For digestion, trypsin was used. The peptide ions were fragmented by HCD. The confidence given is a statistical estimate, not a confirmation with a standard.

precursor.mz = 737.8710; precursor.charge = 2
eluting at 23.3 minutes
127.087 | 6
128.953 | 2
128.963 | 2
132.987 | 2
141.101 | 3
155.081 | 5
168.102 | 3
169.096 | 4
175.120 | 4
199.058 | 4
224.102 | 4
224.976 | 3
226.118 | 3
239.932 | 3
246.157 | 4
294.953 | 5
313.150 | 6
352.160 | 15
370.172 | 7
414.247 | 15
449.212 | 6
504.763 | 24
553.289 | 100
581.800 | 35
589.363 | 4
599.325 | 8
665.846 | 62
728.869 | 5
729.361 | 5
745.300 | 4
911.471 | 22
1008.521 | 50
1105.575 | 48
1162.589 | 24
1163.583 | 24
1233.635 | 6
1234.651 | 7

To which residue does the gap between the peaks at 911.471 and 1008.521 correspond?
The two peaks differ by 97.050; this matches proline (P), residue mass 97.053.

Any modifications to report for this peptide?
None.

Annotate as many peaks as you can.
y1+ 175.12, y2+ 246.16, y4+ 414.25, y6+ 599.33, y9+ 911.47, y10+ 1008.52, y10++ 504.76, y11+ 1105.58, y11++ 553.29, y12+ 1162.59, y12++ 581.80, y13+ 1233.64, y14++ 665.85, b4+ 313.15, b5+ 370.17, b3-H2O+ 224.10, b5-H2O+ 352.16, b6-H2O+ 449.21, prec-H2O++ 728.87, prec-NH3++ 729.36, GP-CO internal 127.09, PA-CO internal 141.10, GP internal 155.08, PA internal 169.10, QP internal 226.12, y12+ M+1 1163.58

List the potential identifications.
1) GSPAGPPPSQGQPAAR: 99%